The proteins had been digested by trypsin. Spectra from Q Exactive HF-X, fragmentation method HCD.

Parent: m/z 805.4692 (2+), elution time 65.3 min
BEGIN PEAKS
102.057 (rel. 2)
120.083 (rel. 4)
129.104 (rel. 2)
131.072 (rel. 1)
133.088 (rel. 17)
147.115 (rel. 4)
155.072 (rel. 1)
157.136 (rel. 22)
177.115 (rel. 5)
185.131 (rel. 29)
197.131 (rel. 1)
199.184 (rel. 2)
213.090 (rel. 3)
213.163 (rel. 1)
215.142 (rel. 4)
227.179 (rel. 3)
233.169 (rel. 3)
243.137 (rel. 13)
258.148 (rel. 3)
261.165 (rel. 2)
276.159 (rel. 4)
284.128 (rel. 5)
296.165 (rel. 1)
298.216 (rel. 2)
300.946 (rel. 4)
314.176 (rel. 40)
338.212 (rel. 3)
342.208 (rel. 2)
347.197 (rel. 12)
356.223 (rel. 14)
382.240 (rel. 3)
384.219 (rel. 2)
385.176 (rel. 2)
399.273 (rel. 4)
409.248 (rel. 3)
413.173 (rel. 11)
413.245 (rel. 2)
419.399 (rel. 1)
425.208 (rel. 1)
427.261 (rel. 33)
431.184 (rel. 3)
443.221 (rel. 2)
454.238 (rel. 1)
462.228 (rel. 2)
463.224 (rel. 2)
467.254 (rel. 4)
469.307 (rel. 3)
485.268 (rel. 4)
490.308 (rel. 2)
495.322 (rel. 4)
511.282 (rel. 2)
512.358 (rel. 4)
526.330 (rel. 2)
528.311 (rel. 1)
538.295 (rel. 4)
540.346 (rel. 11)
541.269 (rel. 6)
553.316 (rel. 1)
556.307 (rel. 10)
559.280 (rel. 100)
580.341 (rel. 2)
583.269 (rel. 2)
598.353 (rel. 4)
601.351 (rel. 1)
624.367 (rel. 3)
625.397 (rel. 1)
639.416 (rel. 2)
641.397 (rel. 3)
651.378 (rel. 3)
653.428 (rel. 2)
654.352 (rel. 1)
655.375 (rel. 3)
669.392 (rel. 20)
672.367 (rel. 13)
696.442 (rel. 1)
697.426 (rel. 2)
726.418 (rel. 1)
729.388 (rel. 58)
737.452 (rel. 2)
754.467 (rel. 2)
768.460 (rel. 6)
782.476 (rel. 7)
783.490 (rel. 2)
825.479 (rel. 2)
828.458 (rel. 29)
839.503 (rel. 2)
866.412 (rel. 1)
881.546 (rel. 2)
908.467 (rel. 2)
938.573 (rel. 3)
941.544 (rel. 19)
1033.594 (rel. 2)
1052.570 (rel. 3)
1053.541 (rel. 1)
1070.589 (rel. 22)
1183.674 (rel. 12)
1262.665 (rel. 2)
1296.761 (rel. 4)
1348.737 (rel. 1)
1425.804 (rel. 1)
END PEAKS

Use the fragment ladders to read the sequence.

The 2+ precursor ion, m/z 805.4692, has neutral mass 1608.924 Da.

Take water plus a proton (19.018) as the start and read the y series from the C-terminus:
y1 147.115: +128.097 = K
y2 276.159: +129.044 = E
y3 347.197: +71.038 = A
y4 462.228: +115.031 = D
y5 559.280: +97.052 = P
y6 672.367: +113.087 = L/I
y7 729.388: +57.021 = G
y8 828.458: +99.070 = V
y9 941.544: +113.086 = L/I
y10 1070.589: +129.045 = E
y11 1183.674: +113.085 = L/I
y12 1296.761: +113.087 = L/I
y13 1425.804: +129.043 = E
From the final y ion to the full peptide (MH+): 184.13 = maybe A + L/I; order not shown

b ladder as read from the N-terminus, with a proton (1.007) as the base:
b2 185.131: +184.124 = maybe A + L/I; order not shown
b3 314.176: +129.045 = E
b4 427.261: +113.085 = L/I
b5 540.346: +113.085 = L/I
b6 669.392: +129.046 = E
b7 782.476: +113.084 = L/I
b8 881.546: +99.070 = V
b9 938.573: +57.027 = G

Sequence with mass gaps: {184.124}ELLELVGLPDAEK. Read L as L or I.

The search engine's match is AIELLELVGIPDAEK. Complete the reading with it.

Gap 184.124 -> AI (184.121)
Whole peptide: calculated 1608.897 Da, measured 1608.924.

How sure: 0.99
Assignments:
ion	m/z
imm. E	102.057
y1-H2O	129.104
y1	147.115
a2	157.136
b2	185.131
internal LL-CO	199.184
internal PD	213.090
internal LV	213.163
internal IE-CO	215.142
internal LL	227.179
internal IE	243.137
y2-H2O	258.148
y2	276.159
internal PDA	284.128
b3-H2O	296.165
b3	314.176
internal IEL-H2O	338.212
internal ELV	342.208
y3	347.197
internal IEL	356.223
b4-H2O	409.248
internal PDAE	413.173
b4	427.261
y4	462.228
internal IELL	469.307
internal ELLE	485.268
b5	540.346
y5-H2O	541.269
y5	559.280
a6	641.397
b6-H2O	651.378
y6-H2O	654.352
b6	669.392
y6	672.367
y7	729.388
b7	782.476
y8	828.458
b8	881.546
b9	938.573
y9	941.544
y10-H2O	1052.570
y10	1070.589
y11	1183.674
y12	1296.761
y13	1425.804